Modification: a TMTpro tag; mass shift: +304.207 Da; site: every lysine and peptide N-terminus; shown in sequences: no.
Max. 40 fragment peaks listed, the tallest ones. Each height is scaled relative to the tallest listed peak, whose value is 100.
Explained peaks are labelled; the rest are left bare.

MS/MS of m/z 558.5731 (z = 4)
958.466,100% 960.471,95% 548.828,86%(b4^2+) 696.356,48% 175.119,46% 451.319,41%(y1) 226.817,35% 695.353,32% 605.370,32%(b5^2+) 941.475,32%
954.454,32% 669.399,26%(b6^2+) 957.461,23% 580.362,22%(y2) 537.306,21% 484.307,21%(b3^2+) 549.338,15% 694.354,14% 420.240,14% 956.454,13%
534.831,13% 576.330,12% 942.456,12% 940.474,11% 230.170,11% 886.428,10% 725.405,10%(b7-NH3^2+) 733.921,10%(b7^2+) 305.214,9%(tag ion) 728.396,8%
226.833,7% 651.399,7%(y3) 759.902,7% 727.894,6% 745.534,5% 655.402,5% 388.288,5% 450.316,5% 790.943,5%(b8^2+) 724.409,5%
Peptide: TEKELQENAEK (confident)
Elemental formula: C78[13C]21H166N18[15N]6O32 | Theoretical neutral mass: 2230.2627 Da | Mass error: +0.3 ppm | Bond coverage: 8 of 10 | Protein's organism: Bdellovibrio bacteriovorus

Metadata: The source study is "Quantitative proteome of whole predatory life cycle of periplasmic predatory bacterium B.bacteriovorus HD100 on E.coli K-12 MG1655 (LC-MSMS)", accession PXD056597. The specimen is from Bdellovibrio bacteriovorus HD100. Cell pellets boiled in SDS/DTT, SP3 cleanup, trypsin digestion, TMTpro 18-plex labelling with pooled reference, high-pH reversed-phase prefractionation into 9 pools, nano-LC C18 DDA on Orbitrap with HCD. Conditions of this sample: strain: HD100 and K-12 MG1655; material: cell pellet; genotype: wild type; medium: Ca/HEPES buffer. Digestion protease: trypsin. Mass spectrometer: Orbitrap Fusion Lumos.